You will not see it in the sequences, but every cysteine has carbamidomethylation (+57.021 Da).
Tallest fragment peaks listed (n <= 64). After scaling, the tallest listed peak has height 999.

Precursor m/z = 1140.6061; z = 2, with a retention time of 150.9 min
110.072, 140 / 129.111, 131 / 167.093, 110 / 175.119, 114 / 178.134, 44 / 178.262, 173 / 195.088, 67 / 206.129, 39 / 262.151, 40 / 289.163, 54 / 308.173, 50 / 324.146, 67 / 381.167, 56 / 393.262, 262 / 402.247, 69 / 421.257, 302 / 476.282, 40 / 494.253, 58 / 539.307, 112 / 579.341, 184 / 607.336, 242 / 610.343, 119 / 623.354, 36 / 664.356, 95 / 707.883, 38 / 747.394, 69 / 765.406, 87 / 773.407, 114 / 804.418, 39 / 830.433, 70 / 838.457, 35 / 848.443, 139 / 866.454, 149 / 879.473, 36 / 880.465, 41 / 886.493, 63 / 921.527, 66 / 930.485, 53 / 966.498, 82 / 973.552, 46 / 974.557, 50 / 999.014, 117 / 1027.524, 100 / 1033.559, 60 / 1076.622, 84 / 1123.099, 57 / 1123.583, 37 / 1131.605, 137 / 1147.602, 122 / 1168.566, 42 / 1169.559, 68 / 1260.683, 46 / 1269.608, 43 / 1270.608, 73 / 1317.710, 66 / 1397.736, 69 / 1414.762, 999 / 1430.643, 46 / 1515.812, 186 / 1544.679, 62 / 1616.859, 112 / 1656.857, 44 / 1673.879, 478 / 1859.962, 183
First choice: LLGHWGTTPGLNFLYAHLNR
Certainty: 0.55
Also possible: LLGHWGTTPGLNFIYAHLNR, 0.40
Peak assignments, taking the likeliest candidate:
mz,ion
1414.762,y12
1673.879,y15
421.257,b4
393.262,a4
607.336,b5
1515.812,y13
579.341,a5
1859.962,y16
866.454,b8
110.072,immonium H
848.443,b8-H2O
1131.605,precursor-H2O(2+)
1147.602,y9
610.343,y5
999.014,y17(2+)
175.119,y1
773.407,y6
1616.859,y14
539.307,y4
167.093,GH-CO internal
1027.524,y18(2+)
664.356,b6
765.406,b7
1397.736,y12-NH3
747.394,b7-H2O
402.247,y3
195.088,GH internal
324.146,HW internal
1317.710,y11
886.493,y7
1033.559,y8
494.253,LGHW internal
381.167,GHW internal
289.163,y2
930.485,y16(2+)
308.173,LGH internal
1260.683,y10
1656.857,y15-NH3
707.883,y12(2+)
838.457,a8

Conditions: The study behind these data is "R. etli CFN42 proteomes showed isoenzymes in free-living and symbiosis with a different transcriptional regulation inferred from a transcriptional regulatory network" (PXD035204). Material from Rhizobium etli CFN 42 was analysed. Conditions of this sample: strain: CFN42; material: free-living cells; setting: free-living culture; time: 6 h growth; medium: minimal medium with ammonium chloride and succinate. The proteins had been digested by trypsin. MS instrument: LTQ | fragmentation: HCD.